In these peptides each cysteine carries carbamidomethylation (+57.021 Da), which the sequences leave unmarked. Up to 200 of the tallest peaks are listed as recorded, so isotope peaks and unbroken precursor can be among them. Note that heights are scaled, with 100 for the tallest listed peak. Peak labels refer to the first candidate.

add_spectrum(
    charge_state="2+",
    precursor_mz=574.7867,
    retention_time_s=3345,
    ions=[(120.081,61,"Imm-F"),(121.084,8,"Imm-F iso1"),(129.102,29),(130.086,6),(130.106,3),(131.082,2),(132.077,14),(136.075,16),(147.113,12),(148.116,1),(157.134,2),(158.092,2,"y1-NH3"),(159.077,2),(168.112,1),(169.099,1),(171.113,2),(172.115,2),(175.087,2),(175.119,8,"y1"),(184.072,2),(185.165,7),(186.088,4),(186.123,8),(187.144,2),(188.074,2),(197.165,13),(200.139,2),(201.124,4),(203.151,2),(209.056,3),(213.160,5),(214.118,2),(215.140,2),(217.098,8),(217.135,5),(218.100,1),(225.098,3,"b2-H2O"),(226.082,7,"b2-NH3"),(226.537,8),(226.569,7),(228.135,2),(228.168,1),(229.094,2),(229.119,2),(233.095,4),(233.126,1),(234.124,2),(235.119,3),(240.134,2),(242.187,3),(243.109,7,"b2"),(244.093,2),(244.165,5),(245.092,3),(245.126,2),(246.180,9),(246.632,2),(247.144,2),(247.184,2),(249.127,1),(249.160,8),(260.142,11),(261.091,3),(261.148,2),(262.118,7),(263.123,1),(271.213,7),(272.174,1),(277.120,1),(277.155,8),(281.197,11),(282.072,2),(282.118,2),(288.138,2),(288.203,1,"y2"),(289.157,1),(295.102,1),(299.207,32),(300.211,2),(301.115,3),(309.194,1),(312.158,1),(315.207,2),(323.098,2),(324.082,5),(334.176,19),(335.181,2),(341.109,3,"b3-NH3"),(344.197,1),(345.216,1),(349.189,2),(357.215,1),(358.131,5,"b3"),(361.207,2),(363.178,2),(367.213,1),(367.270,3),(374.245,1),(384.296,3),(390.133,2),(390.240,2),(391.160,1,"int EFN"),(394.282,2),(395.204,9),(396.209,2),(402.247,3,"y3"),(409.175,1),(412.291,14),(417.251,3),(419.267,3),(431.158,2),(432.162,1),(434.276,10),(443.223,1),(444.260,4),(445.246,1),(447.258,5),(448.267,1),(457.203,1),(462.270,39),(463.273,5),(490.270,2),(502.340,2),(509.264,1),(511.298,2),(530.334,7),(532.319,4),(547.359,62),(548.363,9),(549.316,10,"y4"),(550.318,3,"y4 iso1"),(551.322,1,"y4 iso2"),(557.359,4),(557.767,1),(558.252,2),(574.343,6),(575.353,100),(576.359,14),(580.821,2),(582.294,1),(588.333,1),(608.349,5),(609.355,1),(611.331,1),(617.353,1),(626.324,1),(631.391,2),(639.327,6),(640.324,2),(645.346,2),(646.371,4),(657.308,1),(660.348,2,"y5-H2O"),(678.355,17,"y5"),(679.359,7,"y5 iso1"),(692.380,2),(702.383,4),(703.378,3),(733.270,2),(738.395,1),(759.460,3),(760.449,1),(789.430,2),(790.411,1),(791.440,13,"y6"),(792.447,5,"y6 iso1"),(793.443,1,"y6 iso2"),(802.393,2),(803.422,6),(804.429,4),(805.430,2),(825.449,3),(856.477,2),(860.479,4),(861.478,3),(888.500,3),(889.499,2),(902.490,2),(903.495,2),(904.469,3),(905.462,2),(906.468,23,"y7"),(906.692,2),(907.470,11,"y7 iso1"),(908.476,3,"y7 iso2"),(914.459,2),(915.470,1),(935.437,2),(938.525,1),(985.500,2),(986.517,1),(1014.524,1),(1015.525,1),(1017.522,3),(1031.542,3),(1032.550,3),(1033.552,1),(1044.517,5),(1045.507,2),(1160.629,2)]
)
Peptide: NQDIEFNLR - 0.50 / NQDIEFNIR - 0.50
Probable co-eluting peptide: FNADIKEVTGGNIDVK [z=3] - y1 147.113, y2 246.180, b2 262.118, y3 361.207, y5 588.333, y8 803.422, y9 902.490, y10 1031.542

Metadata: Sampled organism(s): Fervidobacterium pennivorans DSM 9078. The sample: strain: DSM 9078; genome: CP003260. The sample was digested using trypsin. MS/MS acquired on Orbitrap Exploris 480.